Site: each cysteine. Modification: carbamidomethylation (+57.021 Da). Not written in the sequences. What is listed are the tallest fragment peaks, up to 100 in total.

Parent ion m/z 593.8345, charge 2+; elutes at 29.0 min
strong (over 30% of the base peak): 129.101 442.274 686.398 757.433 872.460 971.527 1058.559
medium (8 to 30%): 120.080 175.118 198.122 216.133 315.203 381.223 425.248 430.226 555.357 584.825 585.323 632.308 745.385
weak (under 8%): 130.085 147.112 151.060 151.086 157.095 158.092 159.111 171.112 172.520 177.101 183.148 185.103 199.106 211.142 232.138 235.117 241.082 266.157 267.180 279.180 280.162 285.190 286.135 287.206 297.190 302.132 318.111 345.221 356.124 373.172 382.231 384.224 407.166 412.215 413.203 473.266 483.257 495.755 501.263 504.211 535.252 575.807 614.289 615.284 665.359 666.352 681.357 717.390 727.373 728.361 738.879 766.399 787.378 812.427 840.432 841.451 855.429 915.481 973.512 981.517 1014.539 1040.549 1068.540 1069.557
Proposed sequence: KSVDAMIPIGR, almost certain, 99%
Mods: none
Elemental formula: C51H91N15O15S
Calculated mass: 1185.6540 Da
Precursor mass error: +0.4 ppm
Share of listed intensity explained: 70%
Cleavages seen: 10 of 10
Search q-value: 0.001
Measured neutral mass: 1185.654 Da
Peak identities: 158.092 y1-NH3, 171.112 int. IG, 175.118 y1, 183.148 int. IP-CO, 198.122 b2-H2O, 199.106 b2-NH3, 211.142 int. IP, 216.133 b2, 232.138 y2, 286.135 int. VDA, 287.206 a3, 297.190 b3-H2O, 302.132 int. SVD, 315.203 b3, 318.111 int. DAM, 345.221 y3, 373.172 int. SVDA, 412.215 b4-H2O, 413.203 b4-NH3, 425.248 y4-NH3, 430.226 b4, 442.274 y4, 473.266 a5, 483.257 b5-H2O, 501.263 b5, 555.357 y5, 584.825 prec-H2O(2+), 614.289 b6-H2O, 632.308 b6, 686.398 y6, 717.390 a7, 727.373 b7-H2O, 728.361 b7-NH3, 745.385 b7, 757.433 y7, 855.429 y8-NH3, 872.460 y8, 971.527 y9, 1040.549 y10-H2O, 1058.559 y10

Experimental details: The enzyme used for digestion was trypsin. Mass spectrometer: Orbitrap Exploris 480. Fragmentation method: HCD.